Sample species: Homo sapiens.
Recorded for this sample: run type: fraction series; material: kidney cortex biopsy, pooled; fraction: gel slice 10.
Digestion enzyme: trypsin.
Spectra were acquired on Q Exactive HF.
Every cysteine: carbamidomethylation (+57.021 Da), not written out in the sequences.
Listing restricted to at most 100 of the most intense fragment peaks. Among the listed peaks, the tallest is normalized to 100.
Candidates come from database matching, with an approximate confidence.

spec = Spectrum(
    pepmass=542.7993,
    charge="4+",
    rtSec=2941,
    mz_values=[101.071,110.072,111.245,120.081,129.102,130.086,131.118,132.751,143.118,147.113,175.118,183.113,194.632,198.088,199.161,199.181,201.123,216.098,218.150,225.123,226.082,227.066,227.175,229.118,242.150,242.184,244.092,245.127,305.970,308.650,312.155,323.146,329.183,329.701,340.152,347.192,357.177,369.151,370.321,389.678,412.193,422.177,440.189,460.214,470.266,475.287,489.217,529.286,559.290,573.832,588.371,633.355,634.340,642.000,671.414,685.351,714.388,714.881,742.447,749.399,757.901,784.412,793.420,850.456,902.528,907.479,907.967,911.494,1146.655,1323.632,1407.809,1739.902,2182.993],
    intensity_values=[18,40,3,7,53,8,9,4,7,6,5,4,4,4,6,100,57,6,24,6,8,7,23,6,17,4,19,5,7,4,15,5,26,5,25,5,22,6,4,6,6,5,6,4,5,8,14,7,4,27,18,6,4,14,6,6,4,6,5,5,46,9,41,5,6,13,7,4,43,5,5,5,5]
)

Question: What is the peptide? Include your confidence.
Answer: ILQDIASGSHPFSQVLKEAK - 0.99

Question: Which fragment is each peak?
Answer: a2 = 199.181, y2-17 = 201.123, y1-18 = 129.102, y14^2 = 757.901, y10 = 1146.655, y15^2 = 793.420, imm(H) = 110.072, y10^2 = 573.832, y3-18 = 329.183, y2 = 218.150, b2 = 227.175, LQD internal = 357.177, QD internal = 244.092, y5 = 588.371, imm(Q) = 101.071, LQ internal = 242.150, y17^2 = 907.479, y15-18^2 = 784.412, y4 = 475.287, y1-17 = 130.086, imm(F) = 120.081, y15^3 = 529.286, DI internal = 229.118, y11-18^2 = 633.355, y8 = 902.528, y1 = 147.113, SGSH internal = 369.151, SQ internal = 216.098, y3 = 347.192, PF internal = 245.127, b4 = 470.266, b17^2 = 911.494, y13^2 = 714.388, LK internal = 242.184, PFSQV internal = 559.290, SQ-18 internal = 198.088

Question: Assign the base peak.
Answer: The signal at m/z 199.181 corresponds to a2, namely the first 2 residues (IL), charge 1+, minus CO.